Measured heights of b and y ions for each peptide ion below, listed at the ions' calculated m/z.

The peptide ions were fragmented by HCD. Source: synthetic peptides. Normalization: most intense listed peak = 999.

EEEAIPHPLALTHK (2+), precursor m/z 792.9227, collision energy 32
147.1128 40 y1
259.0925 140 b2
284.1717 80 y2
385.2194 80 y3
388.1351 220 b3
390.2423 10 y7++
458.7718 50 y8++
459.1722 320 b4
498.3035 50 y4
507.2982 120 y9++
563.8402 20 y10++
569.3406 70 y5
572.2562 60 b5
663.8801 20 y12++
682.4246 30 y6
779.4774 589 y7
806.3679 30 b7
916.5363 80 y8
1013.5891 999 y9
1016.5048 10 b9
1087.5419 20 b10
1126.6731 50 y10
1197.7102 50 y11
1200.6259 20 b11
1301.6736 40 b12
1326.7528 20 y12
1438.7325 10 b13

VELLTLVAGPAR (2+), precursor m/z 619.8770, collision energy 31
175.1190 80 y1
229.1183 749 b2
342.2024 500 b3
343.2088 160 y3
400.2303 509 y4
455.2864 70 b4
471.2674 549 y5
556.3341 90 b5
570.3358 639 y6
669.4182 60 b6
683.4199 440 y7
784.4676 999 y8
897.5516 440 y9
1010.6357 350 y10
1139.6783 30 y11

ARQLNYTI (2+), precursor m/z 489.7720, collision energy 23
132.1019 360 y1
233.1496 490 y2
292.1692 110 b5++
356.2041 60 b3
373.7008 230 b6++
396.2129 50 y3
424.2247 420 b7++
469.2881 100 b4
583.3311 589 b5
746.3944 999 b6
847.4421 659 b7

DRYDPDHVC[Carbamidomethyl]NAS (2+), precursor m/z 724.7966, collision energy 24
291.1299 30 y3
435.1987 30 b3
450.1874 100 y8++
451.1606 210 y4
499.7200 90 b8++
550.2290 589 y5
579.7353 240 b9++
636.7567 440 b10++
647.2784 10 b5
667.2831 180 y11++
672.2753 999 b11++
687.2879 80 y6
762.3053 120 b6
899.3642 460 b7
998.4326 290 b8
1158.4633 20 b9
1177.4579 10 y10

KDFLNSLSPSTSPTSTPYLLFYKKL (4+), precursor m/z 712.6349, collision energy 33
132.1019 80 y1
244.1292 160 b2
260.1969 569 y2
309.6659 30 b5++
349.7154 90 y5++
353.1819 120 b6++
388.2918 300 y3
391.1976 100 b3
406.2574 110 y6++
409.7240 20 b7++
453.2400 310 b8++
458.2674 10 y11+++
462.7995 50 y7++
501.7664 60 b9++
504.2816 180 b4
524.3008 330 y13+++
545.2824 10 b10++
551.3552 320 y4
592.8575 350 y9++
618.3246 150 b5
648.3557 220 y17+++
677.3663 70 y18+++
686.8974 110 y11++
698.4236 450 y5
705.3566 629 b6
737.4212 140 y12++
785.9476 999 y13++
811.5076 280 y6
818.4407 340 b7
829.4636 260 y14++
879.9875 120 y15++
905.4727 599 b8
923.5035 140 y16++
924.5917 120 y7
972.0298 250 y17++
1002.5255 20 b9
1015.5459 80 y18++
1087.6550 50 y8
1089.5575 50 b10
1172.6254 30 y21++
1184.7078 370 y9
1190.6052 20 b11
1285.7555 40 y10
1372.7875 50 y11

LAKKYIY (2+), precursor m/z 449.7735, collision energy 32
182.0812 999 y1
185.1284 220 b2
295.1652 100 y2
302.6945 40 b5++
313.2234 60 b3
357.7129 70 y5++
359.2365 90 b6++
393.2314 270 y6++
441.3184 130 b4
586.3235 180 y4
604.3817 819 b5
714.4185 380 y5
717.4658 180 b6
785.4556 290 y6

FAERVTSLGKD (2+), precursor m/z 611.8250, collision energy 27
134.0448 80 y1
219.1128 80 b2
262.1397 340 y2
319.1612 370 y3
432.2453 70 y4
438.2509 40 y8++
502.7722 40 y9++
504.2565 50 b4
519.2773 90 y5
538.2908 90 y10++
545.3062 350 b10++
603.3250 559 b5
620.3250 60 y6
704.3726 180 b6
791.4046 240 b7
875.4945 40 y8
904.4887 839 b8
961.5101 999 b9
1004.5371 60 y9

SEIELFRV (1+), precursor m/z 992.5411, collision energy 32
217.0819 360 b2
274.1874 120 y2
330.1660 679 b3
421.2558 200 y3
459.2086 999 b4
534.3398 669 y4
572.2926 290 b5
776.4665 819 y6
875.4622 400 b7

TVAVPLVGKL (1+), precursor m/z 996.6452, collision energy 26
201.1234 30 b2
272.1605 110 b3
317.2183 30 y3
371.2289 110 b4
416.2867 60 y4
468.2816 40 b5
581.3657 180 b6
626.4236 999 y6
680.4341 120 b7
725.4920 90 y7
737.4556 50 b8
796.5291 100 y8
865.5505 30 b9

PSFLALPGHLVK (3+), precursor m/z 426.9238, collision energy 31
147.1128 160 y1
185.0921 150 b2
246.1812 50 y2
248.6657 40 y4++
325.7029 539 y6++
332.1605 200 b3
359.2653 60 y3
382.2449 20 y7++
445.2445 240 b4
460.7531 30 b9++
496.3242 100 y4
516.2817 460 b5
517.2951 140 b10++
553.3456 210 y5
629.3657 40 b6
650.3984 999 y6
763.4825 80 y7
783.4399 10 b8
834.5196 90 y8
947.6036 30 y9